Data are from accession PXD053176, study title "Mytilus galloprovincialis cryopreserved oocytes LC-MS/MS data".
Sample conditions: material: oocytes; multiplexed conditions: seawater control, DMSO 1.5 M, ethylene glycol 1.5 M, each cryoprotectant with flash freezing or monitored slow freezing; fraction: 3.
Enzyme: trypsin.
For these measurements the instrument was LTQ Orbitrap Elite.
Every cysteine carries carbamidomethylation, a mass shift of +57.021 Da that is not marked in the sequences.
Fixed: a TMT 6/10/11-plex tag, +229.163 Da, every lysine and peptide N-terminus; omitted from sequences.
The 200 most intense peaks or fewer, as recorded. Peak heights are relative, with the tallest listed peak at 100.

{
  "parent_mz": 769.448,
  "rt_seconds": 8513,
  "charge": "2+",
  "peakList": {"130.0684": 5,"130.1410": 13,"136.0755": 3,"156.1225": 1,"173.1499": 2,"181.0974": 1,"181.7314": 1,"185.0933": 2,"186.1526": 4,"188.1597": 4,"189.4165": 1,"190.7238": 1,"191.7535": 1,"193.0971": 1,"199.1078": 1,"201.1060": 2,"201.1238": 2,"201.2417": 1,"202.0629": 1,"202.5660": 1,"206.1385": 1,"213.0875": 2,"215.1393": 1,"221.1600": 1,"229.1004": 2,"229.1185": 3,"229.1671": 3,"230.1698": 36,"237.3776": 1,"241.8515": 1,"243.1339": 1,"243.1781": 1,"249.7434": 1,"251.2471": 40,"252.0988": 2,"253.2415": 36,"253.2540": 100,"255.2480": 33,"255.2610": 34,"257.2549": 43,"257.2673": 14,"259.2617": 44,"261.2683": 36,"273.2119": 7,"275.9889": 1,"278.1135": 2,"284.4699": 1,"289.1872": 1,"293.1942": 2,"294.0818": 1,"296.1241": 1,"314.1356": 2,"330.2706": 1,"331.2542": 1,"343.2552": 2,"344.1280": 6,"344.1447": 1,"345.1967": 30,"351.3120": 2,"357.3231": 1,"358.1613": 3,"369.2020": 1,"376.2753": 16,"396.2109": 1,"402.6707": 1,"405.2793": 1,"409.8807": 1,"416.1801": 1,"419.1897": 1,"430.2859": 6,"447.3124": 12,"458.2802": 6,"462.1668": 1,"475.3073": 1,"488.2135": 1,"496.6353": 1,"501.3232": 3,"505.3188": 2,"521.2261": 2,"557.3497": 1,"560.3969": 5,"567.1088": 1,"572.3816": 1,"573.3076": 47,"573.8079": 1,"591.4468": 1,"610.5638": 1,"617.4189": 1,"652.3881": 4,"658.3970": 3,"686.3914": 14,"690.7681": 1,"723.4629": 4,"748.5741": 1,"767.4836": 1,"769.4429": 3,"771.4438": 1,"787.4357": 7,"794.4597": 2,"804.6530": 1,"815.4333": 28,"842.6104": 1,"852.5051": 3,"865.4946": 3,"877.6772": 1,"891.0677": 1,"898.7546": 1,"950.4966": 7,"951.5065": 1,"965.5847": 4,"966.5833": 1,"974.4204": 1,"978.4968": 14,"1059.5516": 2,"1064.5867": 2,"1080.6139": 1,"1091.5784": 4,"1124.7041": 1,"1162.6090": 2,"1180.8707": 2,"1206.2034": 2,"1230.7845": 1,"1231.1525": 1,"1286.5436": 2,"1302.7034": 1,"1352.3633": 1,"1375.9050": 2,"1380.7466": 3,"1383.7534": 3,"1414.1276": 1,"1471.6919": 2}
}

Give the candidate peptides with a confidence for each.
DIDLEYLAK
How sure: secure, 99%

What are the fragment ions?
130.14 reporter ion, 136.08 Y immonium, 230.17 whole tag, 345.20 b1, 358.16 int(DLE), 376.28 y1, 430.29 a2, 447.31 y2, 458.28 b2, 521.23 int(DLEY), 560.40 y3, 573.31 b3, 658.40 a4, 686.39 b4, 723.46 y4, 769.44 precursor^2, 787.44 a5, 815.43 b5, 852.51 y5, 950.50 a6, 951.51 a6 M+1, 965.58 y6, 966.58 y6 M+1, 978.50 b6, 1080.61 y7, 1091.58 b7, 1162.61 b8

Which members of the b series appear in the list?
b1, b2, b3, b4, b5, b6, b7 and b8.

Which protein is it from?
Transitional endoplasmic reticulum ATPase (MGAL_10B073396, A0A8B6DJV9), residues 610 to 618.

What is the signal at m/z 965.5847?
At m/z 965.5847 the ion is y6, which denotes the last 6 residues (LEYLAK), charge 1+.